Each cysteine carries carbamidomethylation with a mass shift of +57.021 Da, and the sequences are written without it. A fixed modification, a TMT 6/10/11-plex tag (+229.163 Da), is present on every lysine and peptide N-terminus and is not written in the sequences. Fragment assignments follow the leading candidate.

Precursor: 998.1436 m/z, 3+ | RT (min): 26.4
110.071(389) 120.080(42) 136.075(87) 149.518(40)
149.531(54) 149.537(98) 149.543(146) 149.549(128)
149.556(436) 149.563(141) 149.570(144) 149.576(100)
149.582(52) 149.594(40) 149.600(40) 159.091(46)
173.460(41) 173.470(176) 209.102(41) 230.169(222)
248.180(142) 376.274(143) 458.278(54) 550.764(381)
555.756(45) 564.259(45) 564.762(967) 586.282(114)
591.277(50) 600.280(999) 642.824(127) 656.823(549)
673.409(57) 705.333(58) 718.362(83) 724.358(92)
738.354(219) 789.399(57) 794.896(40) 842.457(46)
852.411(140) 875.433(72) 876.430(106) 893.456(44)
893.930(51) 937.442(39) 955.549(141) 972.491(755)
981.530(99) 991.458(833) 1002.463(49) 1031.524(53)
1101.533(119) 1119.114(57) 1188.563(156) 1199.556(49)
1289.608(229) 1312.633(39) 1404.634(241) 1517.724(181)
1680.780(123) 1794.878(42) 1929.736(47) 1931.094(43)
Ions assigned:
y7	705.33
y9 +GI	875.43
y10 +P	972.49
y11 +E	1101.53
y12 +S	1188.56
y13 +T	1289.61
y14 +D	1404.63
y15 +I	1517.72
y16 +Y	1680.78
b2 +LD	458.28
b4 +ME	718.36
b5 +A	789.40
b6 +S	876.43
b7 +D	991.46
b8²⁺ +H	564.76
b9 +A	1199.56
b9²⁺	600.28
b10 +I	1312.63
b10²⁺	656.82
b11²⁺ +Y	738.35
b12²⁺ +I	794.90
b13²⁺ +D	852.41
b8-H2O²⁺	555.76
b9-H2O²⁺	591.28
b14-H2O²⁺	893.93
b15-H2O²⁺	937.44
HA internal	209.10
H immonium	110.07
Y immonium	136.08
tag ion	230.17
Proposed peptides:
* LDMEASDHAIYIDTSEPGISAMSGPR: 99%
PTMs: only the fixed ones
Calculated monoisotopic mass: 2991.4157 Da
Mass error: -2.2 ppm
Matched intensity: 67%
Bonds covered: 16 of 25
Organism: Chaetomium thermophilum

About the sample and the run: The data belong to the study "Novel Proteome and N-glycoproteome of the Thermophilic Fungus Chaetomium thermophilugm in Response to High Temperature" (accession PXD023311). The material is from Thermochaetoides thermophila. Sample conditions: strain: CGMCC 3.17990; material: mycelium; medium: CCM medium; time: 3 days growth; temperature: 30, 50 and 55 °C mixed in one TMT set; fraction: 9. Protease for the digest: trypsin. MS instrument: Q Exactive Plus | fragmentation: HCD.